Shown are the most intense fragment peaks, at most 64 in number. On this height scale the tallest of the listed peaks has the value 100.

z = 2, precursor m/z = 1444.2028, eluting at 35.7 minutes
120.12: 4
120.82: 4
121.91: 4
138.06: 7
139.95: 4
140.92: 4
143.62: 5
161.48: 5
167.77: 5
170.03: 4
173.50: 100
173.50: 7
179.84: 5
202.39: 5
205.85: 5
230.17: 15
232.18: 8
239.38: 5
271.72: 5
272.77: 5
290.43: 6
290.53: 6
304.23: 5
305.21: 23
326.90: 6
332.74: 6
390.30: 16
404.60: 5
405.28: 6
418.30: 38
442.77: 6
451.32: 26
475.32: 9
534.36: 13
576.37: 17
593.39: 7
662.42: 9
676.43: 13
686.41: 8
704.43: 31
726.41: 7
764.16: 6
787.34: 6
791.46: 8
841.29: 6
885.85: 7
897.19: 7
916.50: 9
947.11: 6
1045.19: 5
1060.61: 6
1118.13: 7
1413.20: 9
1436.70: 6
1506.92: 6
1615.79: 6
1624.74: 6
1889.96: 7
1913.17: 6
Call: [+304.2071]-LGTQPDSGSSTYQENYEQM[+15.9949]K[+304.2071]
Certainty: very likely, 90%
Close rivals: none
Elemental formula: C110[13C]14H193N27[15N]4O45S; Calculated mass: 2886.3839 Da; Error: +2.5 ppm; Intensity explained: 39%; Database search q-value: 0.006; From protein: Methylcrotonoyl-CoA carboxylase beta chain, mitochondrial (Mccc2, Q5XIT9); Residues: 31-50; Neutral mass: 2886.391 Da; Stretches of unproven order: P5-D6, S7-E17, Q18-M19
Explained peaks:
ion	m/z
whole tag	305.21
a1	390.30
b1	418.30
y1	451.32
b2	475.32
y2-CH4SO	534.36
b3	576.37
y3-CH4SO	662.42
a4	676.43
b4-H2O	686.41
b4	704.43
y3	726.41
y4-CH4SO	791.46
b6	916.50

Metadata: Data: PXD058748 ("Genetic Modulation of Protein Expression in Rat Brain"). The biological material was derived from Rattus norvegicus. Experimental condition: material: whole brain. The proteins were cleaved with trypsin. Acquisition: HCD on Orbitrap Fusion.